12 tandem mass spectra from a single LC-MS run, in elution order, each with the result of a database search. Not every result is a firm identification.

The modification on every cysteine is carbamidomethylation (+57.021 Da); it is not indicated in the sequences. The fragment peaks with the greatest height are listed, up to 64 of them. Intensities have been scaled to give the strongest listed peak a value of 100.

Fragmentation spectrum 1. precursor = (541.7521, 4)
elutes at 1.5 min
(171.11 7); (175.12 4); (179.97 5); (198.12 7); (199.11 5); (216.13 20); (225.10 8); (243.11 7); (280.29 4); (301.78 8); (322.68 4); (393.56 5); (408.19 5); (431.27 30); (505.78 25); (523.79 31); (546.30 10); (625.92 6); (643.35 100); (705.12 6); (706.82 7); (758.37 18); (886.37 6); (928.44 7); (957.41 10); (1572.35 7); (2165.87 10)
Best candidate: no reliable match

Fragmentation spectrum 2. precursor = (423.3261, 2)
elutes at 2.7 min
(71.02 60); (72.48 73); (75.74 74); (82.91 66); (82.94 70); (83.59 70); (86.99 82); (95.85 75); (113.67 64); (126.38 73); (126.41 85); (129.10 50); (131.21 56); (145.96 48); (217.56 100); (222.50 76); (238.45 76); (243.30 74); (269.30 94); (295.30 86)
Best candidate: no reliable match

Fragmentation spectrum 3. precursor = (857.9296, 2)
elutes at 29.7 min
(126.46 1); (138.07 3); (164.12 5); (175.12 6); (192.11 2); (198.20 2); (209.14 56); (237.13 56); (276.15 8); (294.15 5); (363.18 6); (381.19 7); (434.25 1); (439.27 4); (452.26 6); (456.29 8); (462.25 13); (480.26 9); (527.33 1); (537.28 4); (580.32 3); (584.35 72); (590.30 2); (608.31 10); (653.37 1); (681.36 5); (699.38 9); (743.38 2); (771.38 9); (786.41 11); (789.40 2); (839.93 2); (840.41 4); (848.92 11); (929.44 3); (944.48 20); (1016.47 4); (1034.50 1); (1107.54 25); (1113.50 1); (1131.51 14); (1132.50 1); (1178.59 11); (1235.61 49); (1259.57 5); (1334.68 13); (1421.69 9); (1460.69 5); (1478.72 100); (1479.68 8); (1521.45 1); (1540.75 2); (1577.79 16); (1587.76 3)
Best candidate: unassigned

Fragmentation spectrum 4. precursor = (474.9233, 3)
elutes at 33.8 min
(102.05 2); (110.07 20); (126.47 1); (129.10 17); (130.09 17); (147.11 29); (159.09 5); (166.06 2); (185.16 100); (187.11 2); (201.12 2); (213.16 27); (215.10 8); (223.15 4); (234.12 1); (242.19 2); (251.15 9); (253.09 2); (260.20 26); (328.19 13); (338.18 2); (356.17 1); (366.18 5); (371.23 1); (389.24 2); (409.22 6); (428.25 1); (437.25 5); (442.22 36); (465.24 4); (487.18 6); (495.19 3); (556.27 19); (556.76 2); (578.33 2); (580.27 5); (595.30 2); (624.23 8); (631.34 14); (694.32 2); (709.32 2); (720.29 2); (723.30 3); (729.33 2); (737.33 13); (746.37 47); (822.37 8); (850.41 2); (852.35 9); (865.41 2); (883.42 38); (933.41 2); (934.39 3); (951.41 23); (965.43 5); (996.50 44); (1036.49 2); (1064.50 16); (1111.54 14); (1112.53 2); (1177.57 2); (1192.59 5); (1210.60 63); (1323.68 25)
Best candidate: unknown

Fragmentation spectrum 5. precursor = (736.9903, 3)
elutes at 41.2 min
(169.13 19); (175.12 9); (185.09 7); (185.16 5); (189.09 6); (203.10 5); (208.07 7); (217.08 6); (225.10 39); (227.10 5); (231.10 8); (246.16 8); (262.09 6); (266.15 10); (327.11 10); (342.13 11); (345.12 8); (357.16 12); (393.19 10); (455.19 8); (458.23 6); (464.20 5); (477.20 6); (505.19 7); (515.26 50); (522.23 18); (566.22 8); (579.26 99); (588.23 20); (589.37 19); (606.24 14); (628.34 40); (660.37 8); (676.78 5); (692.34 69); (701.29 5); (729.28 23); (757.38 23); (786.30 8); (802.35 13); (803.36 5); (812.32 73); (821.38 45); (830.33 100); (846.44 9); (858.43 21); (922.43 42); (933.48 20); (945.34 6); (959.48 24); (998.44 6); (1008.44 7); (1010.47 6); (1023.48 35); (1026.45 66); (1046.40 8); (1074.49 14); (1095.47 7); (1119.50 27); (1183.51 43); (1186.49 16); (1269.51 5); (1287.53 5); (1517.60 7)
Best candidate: unidentified

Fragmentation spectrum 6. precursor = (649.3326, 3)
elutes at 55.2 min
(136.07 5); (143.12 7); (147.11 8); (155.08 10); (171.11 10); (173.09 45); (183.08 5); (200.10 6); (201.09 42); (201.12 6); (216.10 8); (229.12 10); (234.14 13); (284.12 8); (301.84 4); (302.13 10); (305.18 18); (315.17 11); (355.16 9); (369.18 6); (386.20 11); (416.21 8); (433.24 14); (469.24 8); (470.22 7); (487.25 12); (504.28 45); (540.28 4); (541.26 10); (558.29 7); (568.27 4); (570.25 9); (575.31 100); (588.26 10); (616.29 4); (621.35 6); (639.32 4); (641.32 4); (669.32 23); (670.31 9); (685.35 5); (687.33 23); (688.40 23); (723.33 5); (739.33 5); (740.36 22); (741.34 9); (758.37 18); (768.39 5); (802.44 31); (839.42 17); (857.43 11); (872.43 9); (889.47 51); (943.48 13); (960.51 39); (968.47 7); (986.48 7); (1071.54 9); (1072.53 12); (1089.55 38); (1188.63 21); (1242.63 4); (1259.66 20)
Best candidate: QSGLTAEQRVADLEAAMR (55%); something unlisted (45%)
Annotated peaks:
687.33 → b7
669.32 → b7-H2O
1259.66 → y11
487.25 → b5
386.20 → b4
857.43 → y16-NH3++
541.26 → b6-NH3
670.31 → b7-NH3
469.24 → b5-H2O
216.10 → b2
558.29 → b6
470.22 → b5-NH3
369.18 → b4-NH3
685.35 → b13++
540.28 → b6-H2O
1242.63 → y11-NH3

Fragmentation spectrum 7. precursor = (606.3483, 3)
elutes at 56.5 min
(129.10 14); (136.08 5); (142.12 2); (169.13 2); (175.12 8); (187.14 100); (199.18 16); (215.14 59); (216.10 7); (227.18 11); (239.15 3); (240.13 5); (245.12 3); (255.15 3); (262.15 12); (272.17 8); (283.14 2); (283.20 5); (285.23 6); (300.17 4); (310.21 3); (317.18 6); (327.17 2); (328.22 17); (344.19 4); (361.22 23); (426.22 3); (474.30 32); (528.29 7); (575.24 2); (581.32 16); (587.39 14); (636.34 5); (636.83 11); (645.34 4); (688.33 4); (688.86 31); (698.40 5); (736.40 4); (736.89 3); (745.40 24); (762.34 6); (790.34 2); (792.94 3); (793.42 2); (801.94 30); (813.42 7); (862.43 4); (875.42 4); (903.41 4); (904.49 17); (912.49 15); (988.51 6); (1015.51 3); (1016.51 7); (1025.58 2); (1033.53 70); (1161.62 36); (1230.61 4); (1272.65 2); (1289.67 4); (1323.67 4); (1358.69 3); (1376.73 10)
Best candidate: none found

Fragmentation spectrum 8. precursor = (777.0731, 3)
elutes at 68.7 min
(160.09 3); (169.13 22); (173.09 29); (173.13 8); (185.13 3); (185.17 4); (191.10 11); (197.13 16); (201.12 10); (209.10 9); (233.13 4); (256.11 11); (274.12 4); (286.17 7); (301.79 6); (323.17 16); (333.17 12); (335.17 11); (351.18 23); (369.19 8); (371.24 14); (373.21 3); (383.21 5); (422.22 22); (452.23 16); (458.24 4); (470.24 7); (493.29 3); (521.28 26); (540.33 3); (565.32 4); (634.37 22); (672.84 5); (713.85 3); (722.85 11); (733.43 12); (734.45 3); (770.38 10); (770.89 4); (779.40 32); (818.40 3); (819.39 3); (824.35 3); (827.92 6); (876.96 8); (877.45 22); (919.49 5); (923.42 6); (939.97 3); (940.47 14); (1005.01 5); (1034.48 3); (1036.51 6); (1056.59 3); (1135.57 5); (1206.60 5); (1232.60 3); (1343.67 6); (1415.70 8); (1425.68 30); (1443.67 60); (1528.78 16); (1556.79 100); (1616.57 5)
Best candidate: not identified

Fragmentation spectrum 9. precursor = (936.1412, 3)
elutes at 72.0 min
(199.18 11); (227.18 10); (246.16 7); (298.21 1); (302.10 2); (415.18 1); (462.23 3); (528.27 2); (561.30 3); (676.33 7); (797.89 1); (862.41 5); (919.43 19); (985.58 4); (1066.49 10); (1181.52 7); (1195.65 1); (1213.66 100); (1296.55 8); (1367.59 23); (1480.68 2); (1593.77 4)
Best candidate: ILSRGVDSGNTLDVPMDPAAEFNIFK (20%); SNASPKATTNNPPQPPAKISNEVTDAR selected as M+1 (15%); something unlisted (65%)
The fragments do not clearly separate these candidates.
Annotated peaks, taking the likeliest candidate:
1213.66 → b12
227.18 → b2
1593.77 → y14
1195.65 → b12-H2O

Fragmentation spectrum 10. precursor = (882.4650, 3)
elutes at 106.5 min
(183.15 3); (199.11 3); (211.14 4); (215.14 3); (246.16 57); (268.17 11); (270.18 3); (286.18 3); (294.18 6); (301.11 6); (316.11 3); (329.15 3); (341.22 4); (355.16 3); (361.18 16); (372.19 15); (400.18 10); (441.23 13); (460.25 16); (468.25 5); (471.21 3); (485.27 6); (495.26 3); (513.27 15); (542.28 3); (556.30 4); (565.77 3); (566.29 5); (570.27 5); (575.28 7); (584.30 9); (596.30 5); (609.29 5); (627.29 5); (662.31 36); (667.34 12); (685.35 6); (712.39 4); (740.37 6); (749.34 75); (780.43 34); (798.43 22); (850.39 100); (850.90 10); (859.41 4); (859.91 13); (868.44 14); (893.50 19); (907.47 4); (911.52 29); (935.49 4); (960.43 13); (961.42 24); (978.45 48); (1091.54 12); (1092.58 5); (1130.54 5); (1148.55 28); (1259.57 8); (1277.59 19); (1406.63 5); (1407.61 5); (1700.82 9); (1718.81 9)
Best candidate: not identified

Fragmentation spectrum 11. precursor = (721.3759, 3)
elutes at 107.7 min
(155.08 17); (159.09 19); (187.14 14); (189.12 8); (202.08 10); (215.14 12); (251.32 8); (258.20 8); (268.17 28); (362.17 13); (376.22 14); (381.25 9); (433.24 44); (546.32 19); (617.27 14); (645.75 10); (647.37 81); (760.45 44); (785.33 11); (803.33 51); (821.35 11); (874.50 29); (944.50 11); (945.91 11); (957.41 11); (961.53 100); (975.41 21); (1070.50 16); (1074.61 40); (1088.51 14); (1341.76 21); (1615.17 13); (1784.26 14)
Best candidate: unidentified

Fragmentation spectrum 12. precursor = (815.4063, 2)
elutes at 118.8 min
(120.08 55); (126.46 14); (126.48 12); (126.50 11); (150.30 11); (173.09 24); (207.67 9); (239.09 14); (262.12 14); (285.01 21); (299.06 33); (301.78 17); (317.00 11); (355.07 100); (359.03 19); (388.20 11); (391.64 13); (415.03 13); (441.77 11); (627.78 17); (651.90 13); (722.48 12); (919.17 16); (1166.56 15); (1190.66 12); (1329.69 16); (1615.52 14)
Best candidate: not identified

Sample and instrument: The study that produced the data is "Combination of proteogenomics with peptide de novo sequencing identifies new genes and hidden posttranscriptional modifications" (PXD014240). Sample organism: Sordaria macrospora. Sample conditions: strain: R19027 (wild type); genotype: wild type; genome: PRJNA391581; material: mycelium; time: 7 days; medium: BMM liquid medium; method: trypsin digestion, pH 8. Digest: trypsin.